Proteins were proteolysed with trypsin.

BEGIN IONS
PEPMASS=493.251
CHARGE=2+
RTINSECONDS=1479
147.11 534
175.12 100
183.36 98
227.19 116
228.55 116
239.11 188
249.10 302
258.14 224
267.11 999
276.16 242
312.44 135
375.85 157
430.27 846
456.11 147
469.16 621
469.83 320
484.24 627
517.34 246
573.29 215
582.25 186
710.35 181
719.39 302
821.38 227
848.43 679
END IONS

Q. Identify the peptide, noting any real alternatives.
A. HESDLKEK
Confidence: 99%

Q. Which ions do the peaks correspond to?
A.
  147.11 y1+
  276.16 y2+
  517.34 y4+
  719.39 y6+
  848.43 y7+
  267.11 b2+
  469.16 b4+
  582.25 b5+
  710.35 b6+
  258.14 y2-H2O+
  249.10 b2-H2O+
  821.38 b7-H2O+
  239.11 a2+
  484.24 p-H2O++

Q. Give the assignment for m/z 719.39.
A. m/z 719.39 is y6+: the last 6 residues (SDLKEK), charge 1+.

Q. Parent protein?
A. Eukaryotic translation initiation factor 3 subunit A (TIF3A1, Q9LD55), residues 733 to 740 (not unique: other genes encoding it, 3).

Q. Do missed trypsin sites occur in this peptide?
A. 1, after K6.